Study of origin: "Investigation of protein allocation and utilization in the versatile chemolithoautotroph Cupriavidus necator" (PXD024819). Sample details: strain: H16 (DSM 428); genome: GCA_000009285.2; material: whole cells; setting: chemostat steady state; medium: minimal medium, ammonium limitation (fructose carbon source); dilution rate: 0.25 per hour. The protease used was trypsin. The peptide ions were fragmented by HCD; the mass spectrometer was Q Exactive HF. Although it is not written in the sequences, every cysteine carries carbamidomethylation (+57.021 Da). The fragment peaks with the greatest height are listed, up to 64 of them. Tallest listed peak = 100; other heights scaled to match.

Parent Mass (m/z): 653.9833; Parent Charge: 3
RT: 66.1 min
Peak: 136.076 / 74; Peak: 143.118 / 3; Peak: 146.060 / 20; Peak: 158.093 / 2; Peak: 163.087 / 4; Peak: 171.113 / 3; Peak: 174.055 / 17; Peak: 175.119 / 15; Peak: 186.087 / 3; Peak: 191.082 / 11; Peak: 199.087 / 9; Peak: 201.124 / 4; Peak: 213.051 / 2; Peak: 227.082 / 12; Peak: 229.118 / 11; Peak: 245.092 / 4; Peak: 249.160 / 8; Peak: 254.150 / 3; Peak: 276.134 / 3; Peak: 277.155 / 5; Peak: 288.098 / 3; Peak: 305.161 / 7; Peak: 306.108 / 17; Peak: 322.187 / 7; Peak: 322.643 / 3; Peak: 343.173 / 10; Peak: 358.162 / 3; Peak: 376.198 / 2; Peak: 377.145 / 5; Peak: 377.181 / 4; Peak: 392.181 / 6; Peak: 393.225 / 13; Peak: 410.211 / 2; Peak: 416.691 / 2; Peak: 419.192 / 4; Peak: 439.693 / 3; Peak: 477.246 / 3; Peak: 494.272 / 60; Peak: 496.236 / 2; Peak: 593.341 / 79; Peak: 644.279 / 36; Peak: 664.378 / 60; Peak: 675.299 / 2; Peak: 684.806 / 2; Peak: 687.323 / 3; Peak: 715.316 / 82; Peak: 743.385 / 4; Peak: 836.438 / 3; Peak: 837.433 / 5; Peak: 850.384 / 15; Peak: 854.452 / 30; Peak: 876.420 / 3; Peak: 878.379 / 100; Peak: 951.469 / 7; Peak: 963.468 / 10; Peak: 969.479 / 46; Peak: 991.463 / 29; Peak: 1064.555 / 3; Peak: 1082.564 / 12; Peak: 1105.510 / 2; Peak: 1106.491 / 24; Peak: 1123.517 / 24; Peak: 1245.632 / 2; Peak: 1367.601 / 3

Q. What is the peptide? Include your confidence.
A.
1. RADWDAYLDW[Trp->Kynurenin]AVTAFR (90%)

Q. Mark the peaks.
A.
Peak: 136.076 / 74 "imm Y"; Peak: 143.118 / 3 "internal AV-CO"; Peak: 146.060 / 20 "none"; Peak: 158.093 / 2 "y1-NH3"; Peak: 163.087 / 4 "b3-H2O 2+"; Peak: 171.113 / 3 "internal AV"; Peak: 174.055 / 17 "none"; Peak: 175.119 / 15 "y1"; Peak: 186.087 / 3 "none"; Peak: 191.082 / 11 "none"; Peak: 199.087 / 9 "none"; Peak: 201.124 / 4 "internal VT"; Peak: 213.051 / 2 "none"; Peak: 227.082 / 12 "none"; Peak: 229.118 / 11 "internal LD"; Peak: 245.092 / 4 "none"; Peak: 249.160 / 8 "internal YL-CO"; Peak: 254.150 / 3 "none"; Peak: 276.134 / 3 "none"; Peak: 277.155 / 5 "internal YL"; Peak: 288.098 / 3 "none"; Peak: 305.161 / 7 "y2-NH3"; Peak: 306.108 / 17 "internal DW[Trp->Kynurenin]"; Peak: 322.187 / 7 "y2"; Peak: 322.643 / 3 "b5 2+"; Peak: 343.173 / 10 "b3"; Peak: 358.162 / 3 "b6 2+"; Peak: 376.198 / 2 "y3-NH3"; Peak: 377.145 / 5 "internal DW[Trp->Kynurenin]A"; Peak: 377.181 / 4 "none"; Peak: 392.181 / 6 "internal YLD"; Peak: 393.225 / 13 "y3"; Peak: 410.211 / 2 "none"; Peak: 416.691 / 2 "none"; Peak: 419.192 / 4 "internal LDW[Trp->Kynurenin]"; Peak: 439.693 / 3 "b7 2+"; Peak: 477.246 / 3 "y4-NH3"; Peak: 494.272 / 60 "y4"; Peak: 496.236 / 2 "b8 2+"; Peak: 593.341 / 79 "y5"; Peak: 644.279 / 36 "b5"; Peak: 664.378 / 60 "y6"; Peak: 675.299 / 2 "b11-H2O 2+"; Peak: 684.806 / 2 "none"; Peak: 687.323 / 3 "a6"; Peak: 715.316 / 82 "b6"; Peak: 743.385 / 4 "none"; Peak: 836.438 / 3 "y7-H2O"; Peak: 837.433 / 5 "y7-NH3"; Peak: 850.384 / 15 "a7"; Peak: 854.452 / 30 "y7"; Peak: 876.420 / 3 "none"; Peak: 878.379 / 100 "b7"; Peak: 951.469 / 7 "y8-H2O"; Peak: 963.468 / 10 "a8"; Peak: 969.479 / 46 "y8"; Peak: 991.463 / 29 "b8"; Peak: 1064.555 / 3 "y9-H2O"; Peak: 1082.564 / 12 "y9"; Peak: 1105.510 / 2 "none"; Peak: 1106.491 / 24 "b9"; Peak: 1123.517 / 24 "none"; Peak: 1245.632 / 2 "y10"; Peak: 1367.601 / 3 "b11"

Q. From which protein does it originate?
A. 5-methyltetrahydropteroyltriglutamate--homocysteine methyltransferase (metE, Q0K0V6), residues 612 to 627.

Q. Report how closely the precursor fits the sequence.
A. theoretical_mz=653.9831; error=+0.3 ppm.

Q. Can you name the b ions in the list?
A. b3, b5, b6, b7, b8, b9 and b11.

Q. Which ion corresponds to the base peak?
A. Identity of m/z 878.379: b7 - the first 7 residues (RADWDAY), charge 1+.